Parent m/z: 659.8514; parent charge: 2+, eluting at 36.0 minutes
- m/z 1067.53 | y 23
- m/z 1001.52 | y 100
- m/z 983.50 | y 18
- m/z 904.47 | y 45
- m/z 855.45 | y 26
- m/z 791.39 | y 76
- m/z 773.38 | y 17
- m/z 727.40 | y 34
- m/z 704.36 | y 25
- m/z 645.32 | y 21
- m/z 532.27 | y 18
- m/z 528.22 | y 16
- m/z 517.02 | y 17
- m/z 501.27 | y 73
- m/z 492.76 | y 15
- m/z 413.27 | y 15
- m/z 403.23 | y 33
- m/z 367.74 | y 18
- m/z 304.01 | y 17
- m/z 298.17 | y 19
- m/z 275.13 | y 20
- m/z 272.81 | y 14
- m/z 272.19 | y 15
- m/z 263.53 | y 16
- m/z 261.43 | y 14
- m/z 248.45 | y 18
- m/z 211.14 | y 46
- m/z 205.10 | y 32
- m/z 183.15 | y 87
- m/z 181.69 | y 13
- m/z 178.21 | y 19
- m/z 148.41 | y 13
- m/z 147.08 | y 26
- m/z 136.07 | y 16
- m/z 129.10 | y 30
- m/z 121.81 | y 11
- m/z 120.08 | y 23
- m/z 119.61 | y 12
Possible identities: {"FGIPLSATEKQQ": "99%"}
Mods: none
Mass error: -3.5 ppm
Explained intensity: 61%
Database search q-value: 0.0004
Protein's organism: Flavobacterium johnsoniae
Precursor neutral mass: 1317.688 Da
Stretches of unproven order: F1-G2, A7-T8
Peak labels:
- y1, 147.08
- y2, 275.13
- y3, 403.23
- y4, 532.27
- y6, 704.36
- y7, 791.39
- y8, 904.47
- y9, 1001.52
- y9++, 501.27
- b2, 205.10
- y7-H2O, 773.38
- internal-IP-CO, 183.15
- internal-IP, 211.14
- internal-PLS, 298.17
- immonium F, 120.08

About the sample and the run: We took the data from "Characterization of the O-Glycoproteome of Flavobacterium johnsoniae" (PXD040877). Origin (species): Flavobacterium johnsoniae UW101. Experimental condition: strain: UW101; extract: SDS-PAGE gel bands, trypsin digest. The sample was digested using trypsin. Tandem mass spectra were obtained on Orbitrap Fusion Lumos.